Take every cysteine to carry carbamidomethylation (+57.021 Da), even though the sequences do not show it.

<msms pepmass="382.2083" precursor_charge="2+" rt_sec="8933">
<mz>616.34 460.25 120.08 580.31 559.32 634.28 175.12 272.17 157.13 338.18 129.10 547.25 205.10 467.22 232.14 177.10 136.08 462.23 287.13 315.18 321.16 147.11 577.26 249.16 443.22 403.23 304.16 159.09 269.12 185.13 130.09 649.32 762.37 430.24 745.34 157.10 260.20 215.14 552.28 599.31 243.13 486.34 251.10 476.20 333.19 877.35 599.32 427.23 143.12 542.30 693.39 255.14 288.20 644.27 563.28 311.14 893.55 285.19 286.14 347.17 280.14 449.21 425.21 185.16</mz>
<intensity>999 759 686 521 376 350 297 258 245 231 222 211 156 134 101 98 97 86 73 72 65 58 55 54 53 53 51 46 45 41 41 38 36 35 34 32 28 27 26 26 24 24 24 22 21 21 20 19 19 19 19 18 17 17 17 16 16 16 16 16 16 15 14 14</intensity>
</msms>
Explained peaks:
175.12 y1+ +R
403.23 y3+ +VE
559.32 y5+ +VG
616.34 y6+ +G
205.10 b2+ +FG
304.16 b3+ +V
460.25 b5+ +GV
287.13 y2-NH3+
443.22 y4-NH3+
542.30 y5-NH3+
599.31 y6-NH3+
177.10 a2+
129.10 int. GV-CO
157.10 int. GV
120.08 immonium F
Proposed peptide: FGVGVER (prob. 0.99)
Elemental formula: C34H54N10O10; Precursor error: -0.5 ppm; Matched intensity: 54%; Cleavages seen: 6 of 6; Precursor neutral mass: 762.402 Da

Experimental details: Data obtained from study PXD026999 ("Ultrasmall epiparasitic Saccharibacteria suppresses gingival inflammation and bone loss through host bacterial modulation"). The sample analysed here came from Schaalia odontolytica. Cells grown 24 h in BHI; SDS boiling, freeze-thaw and washes to purify cell walls; mutanolysin release of cell wall proteins; FASP trypsin digestion; C18 cleanup; nanoLC-MS/MS on Orbitrap Fusion. Recorded for this sample: material: cell wall; medium: brain heart infusion (BHI) broth; time: 24 h growth; extract: mutanolysin-released cell wall proteins. Protease: trypsin. Instrument used: Orbitrap Fusion.